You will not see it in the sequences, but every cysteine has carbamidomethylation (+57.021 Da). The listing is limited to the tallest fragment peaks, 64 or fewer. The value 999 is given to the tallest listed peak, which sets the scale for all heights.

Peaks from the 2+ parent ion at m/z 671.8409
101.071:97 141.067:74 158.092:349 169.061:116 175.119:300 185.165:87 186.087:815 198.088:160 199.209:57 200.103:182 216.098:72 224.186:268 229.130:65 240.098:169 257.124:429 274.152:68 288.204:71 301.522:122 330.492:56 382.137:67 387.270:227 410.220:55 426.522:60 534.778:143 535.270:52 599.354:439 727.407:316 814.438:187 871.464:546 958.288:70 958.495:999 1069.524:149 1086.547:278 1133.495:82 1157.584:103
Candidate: NAAQSGSGAPDVIR (firm, 99%)
Modifications: none; Elemental formula: C54H91N19O21; Calculated mass: 1341.6637 Da; Precursor error: +2.6 ppm; Explained intensity: 85%; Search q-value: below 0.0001; Measured neutral mass: 1341.667 Da; Order not shown by the fragments: N1-A2, G8-A9, P10-D11
What each peak is:
y1: 175.12
y2: 288.20
y3: 387.27
y5: 599.35
y7: 727.41
y8: 814.44
y9: 871.46
y10: 958.50
y11: 1086.55
y12: 1157.58
b2: 186.09
b3: 257.12
y11-17: 1069.52
y11-18(2+): 534.78
y11-17(2+): 535.27
b2-17: 169.06
b3-17: 240.10
a2: 158.09
a3: 229.13
internal-QS-18: 198.09
internal-AQ: 200.10
internal-QS: 216.10
Imm-Q: 101.07

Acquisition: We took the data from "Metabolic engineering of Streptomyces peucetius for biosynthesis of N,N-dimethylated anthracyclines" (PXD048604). Organism of origin: Streptomyces peucetius subsp. caesius. The sample was digested using trypsin. Setup: Q Exactive HF, HCD.